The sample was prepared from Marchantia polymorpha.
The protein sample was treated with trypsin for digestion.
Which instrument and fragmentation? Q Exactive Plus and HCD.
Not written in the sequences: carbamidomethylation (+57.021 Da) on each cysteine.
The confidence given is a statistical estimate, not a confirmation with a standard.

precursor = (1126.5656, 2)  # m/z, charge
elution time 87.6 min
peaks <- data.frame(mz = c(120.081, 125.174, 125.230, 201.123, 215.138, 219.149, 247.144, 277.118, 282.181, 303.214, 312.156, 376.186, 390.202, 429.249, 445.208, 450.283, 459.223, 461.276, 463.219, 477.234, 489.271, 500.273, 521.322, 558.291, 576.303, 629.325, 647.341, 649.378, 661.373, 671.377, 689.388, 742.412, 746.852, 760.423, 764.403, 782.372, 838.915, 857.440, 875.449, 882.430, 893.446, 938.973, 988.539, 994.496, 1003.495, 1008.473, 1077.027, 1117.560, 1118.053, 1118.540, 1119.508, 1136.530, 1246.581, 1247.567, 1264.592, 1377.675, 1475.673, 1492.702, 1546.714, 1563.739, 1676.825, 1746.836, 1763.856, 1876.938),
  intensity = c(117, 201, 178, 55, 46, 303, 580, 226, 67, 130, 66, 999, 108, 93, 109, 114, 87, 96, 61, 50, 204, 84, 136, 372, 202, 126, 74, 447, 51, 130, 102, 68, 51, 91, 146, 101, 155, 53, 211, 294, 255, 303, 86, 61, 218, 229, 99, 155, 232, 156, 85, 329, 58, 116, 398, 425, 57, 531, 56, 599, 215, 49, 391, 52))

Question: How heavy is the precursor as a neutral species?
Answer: By the relation M = (m/z − 1.00728) × 2, M is 2251.117 Da.

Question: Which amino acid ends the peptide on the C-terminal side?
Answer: Lysine [K].

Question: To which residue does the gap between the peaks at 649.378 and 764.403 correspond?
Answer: Observed difference: 115.025. Matching residue: aspartate (D). Residue mass: 115.027.

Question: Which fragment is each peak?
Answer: immonium F 120.081, internal IS 201.123, a2+ 219.149, b2+ 247.144, internal FE 277.118, y2+ 303.214, b3+ 376.186, internal FEI 390.202, y3+ 450.283, a4+ 461.276, internal FEIS 477.234, b4+ 489.271, y4+ 521.322, b5-H2O+ 558.291, b5+ 576.303, y5+ 649.378, b6-H2O+ 671.377, b6+ 689.388, b7-H2O+ 742.412, y12++ 746.852, b7+ 760.423, y6+ 764.403, y13++ 782.372, y14++ 838.915, b8-H2O+ 857.440, b8+ 875.449, y15++ 882.430, y7+ 893.446, y16++ 938.973, b9+ 988.539, y17-H2O++ 994.496, y17++ 1003.495, y8+ 1008.473, y18++ 1077.027, precursor-H2O++ 1117.560, precursor-NH3++ 1118.053, y9-NH3+ 1119.508, y9+ 1136.530, y10-H2O+ 1246.581, y10-NH3+ 1247.567, y10+ 1264.592, y11+ 1377.675, y12-NH3+ 1475.673, y12+ 1492.702, y13-NH3+ 1546.714, y13+ 1563.739, y14+ 1676.825, y15-NH3+ 1746.836, y15+ 1763.856, y16+ 1876.938

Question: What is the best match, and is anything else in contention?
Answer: VFEISLADLQQDEDQAFRK
Certainty: secure

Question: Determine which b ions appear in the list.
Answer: b2, b3, b4, b5, b6, b7, b8 and b9.

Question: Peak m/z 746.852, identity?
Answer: For m/z 746.852, the assignment is y12++: the last 12 residues (DLQQDEDQAFRK), charge 2+.